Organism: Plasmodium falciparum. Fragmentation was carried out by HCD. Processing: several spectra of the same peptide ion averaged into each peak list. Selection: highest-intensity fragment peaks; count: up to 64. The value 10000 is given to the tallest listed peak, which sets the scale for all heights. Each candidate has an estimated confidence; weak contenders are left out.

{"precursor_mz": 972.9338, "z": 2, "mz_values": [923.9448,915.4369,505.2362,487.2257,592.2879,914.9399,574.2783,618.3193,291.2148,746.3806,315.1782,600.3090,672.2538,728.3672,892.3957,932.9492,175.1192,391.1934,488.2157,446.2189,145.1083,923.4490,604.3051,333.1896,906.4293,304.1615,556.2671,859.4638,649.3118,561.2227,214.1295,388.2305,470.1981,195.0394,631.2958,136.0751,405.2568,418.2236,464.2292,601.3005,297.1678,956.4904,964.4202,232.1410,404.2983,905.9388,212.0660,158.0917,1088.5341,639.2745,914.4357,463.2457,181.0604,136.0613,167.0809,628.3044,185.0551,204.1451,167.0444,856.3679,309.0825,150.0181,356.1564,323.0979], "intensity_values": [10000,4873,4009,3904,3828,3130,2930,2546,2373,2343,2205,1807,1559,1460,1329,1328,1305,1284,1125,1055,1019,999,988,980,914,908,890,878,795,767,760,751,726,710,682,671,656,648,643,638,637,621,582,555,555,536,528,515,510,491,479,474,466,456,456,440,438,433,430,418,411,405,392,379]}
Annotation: 175.1192 [y1]; 304.1615 [y2]; 391.1934 [y3]; 505.2362 [y4]; 618.3193 [y5]; 746.3806 [y6]; 859.4638 [y7]; 1088.5341 [y9]; 232.1410 [b1]; 672.2538 [b4]; 158.0917 [y1-NH3]; 487.2257 [y4-H2O]; 600.3090 [y5-H2O]; 728.3672 [y6-H2O]; 628.3044 [y11-H2O(2+)]; 315.1782 [b2-H3PO4]; 446.2189 [b3-H3PO4]; 574.2783 [b4-H3PO4]; 631.2958 [b5-H3PO4]; 204.1451 [a1]; 923.9448 [p-H3PO4(2+)]; 964.4202 [p-NH3(2+)]; 145.1083 [whole tag]
Top hit: [iTRAQ4plex]-ST[Phospho]MQGQDNIQINSER
Conf.: leaning, 75%
Not ruled out: [iTRAQ4plex]-S[Phospho]TMQGQDNIQINSER (doubtful, 20%)
Positional isomers that this scan does not fully resolve.